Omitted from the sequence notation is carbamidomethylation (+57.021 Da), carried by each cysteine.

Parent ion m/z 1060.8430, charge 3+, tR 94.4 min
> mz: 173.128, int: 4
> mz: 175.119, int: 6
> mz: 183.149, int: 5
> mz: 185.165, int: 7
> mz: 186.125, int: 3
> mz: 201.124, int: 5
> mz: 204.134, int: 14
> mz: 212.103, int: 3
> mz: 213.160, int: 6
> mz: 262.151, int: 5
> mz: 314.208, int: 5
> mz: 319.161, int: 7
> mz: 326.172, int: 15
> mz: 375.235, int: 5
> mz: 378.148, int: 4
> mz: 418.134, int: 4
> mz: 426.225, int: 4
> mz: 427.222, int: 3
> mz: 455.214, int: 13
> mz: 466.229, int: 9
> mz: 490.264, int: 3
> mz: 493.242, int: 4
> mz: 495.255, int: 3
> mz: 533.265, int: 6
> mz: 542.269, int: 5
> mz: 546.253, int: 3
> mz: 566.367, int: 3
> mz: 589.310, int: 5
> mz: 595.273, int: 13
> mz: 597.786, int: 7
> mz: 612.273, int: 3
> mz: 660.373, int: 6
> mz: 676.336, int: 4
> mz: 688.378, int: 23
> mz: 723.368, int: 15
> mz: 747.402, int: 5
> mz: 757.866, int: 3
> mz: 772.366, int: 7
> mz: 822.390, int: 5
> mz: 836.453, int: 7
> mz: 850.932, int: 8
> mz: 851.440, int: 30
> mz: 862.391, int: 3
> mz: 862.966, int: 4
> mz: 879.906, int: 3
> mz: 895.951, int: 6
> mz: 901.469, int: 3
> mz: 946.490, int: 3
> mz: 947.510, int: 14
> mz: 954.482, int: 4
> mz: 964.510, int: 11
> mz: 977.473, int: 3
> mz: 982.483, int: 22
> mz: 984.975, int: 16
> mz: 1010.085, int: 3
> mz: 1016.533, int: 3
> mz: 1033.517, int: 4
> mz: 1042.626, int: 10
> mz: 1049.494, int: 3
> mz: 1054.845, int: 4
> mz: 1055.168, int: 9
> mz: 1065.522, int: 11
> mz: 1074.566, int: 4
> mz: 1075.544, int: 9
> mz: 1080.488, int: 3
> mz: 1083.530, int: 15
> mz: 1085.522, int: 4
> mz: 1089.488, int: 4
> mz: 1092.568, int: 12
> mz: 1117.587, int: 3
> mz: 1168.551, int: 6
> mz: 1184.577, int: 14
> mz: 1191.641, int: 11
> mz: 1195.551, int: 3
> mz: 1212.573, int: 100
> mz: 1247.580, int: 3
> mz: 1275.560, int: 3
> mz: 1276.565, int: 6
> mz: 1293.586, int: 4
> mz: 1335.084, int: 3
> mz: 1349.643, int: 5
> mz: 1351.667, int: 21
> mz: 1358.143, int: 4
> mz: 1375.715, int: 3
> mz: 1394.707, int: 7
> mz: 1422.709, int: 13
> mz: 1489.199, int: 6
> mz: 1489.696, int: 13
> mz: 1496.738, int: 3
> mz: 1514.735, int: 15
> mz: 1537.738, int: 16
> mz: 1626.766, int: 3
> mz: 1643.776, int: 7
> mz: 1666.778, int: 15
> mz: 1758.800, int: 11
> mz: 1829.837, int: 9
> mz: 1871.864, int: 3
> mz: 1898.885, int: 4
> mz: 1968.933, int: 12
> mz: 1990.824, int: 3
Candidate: RGFEVVYMTEPIDEYCVQQLKEFDGK (0.99)
Modifications: only the fixed ones
Precursor error: +4.0 ppm
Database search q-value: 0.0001
Source protein: Heat shock protein HSP 90-beta (HSP90AB1, P08238)
Order taken from the database: R1-V5, P11-I12, G25-K26
Interpreted peaks:
* 204.134 = y2
* 319.161 = y3
* 466.229 = y4
* 595.273 = y5
* 723.368 = y6
* 836.453 = y7
* 964.510 = y8
* 1092.568 = y9
* 1191.641 = y10
* 1351.667 = y11
* 676.336 = y11++
* 1514.735 = y12
* 757.866 = y12++
* 1643.776 = y13
* 822.390 = y13++
* 1758.800 = y14
* 879.906 = y14++
* 1968.933 = y16
* 984.975 = y16++
* 1049.494 = y17++
* 589.310 = b5
* 688.378 = b6
* 851.440 = b7
* 426.225 = b7++
* 982.483 = b8
* 1083.530 = b9
* 542.269 = b9++
* 1212.573 = b10
* 1422.709 = b12
* 1537.738 = b13
* 1666.778 = b14
* 1829.837 = b15
* 1358.143 = b22++
* 1489.199 = b24++
* 186.125 = y2-H2O
* 1074.566 = y9-H2O
* 1075.544 = y9-NH3
* 1065.522 = b9-H2O
* 533.265 = b9-H2O++
* 1195.551 = b10-NH3
* 597.786 = b10-H2O++
* 1349.643 = b22-NH3++
* 954.482 = a8
* 1184.577 = a10
* 1394.707 = a12
* 1054.845 = p-H2O+++
* 1055.168 = p-NH3+++
* 326.172 = internal PID
* 455.214 = internal EPID
* 1489.696 = b24++ iso1

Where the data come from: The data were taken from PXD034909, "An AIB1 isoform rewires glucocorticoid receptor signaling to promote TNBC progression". Organism of origin: Homo sapiens. Experimental condition: strain: HEK-293T; material: cells; genotype: transient overexpression of murine AIB1 exon 5 skipped isoform (AIB1∆5); time: 24 h after transfection; treatment: pull-down with anti-AIB1 antibody; extract: AIB1 immunoprecipitate. Protease used: trypsin. The peptide ions were fragmented by HCD; the mass spectrometer was Orbitrap Fusion Lumos.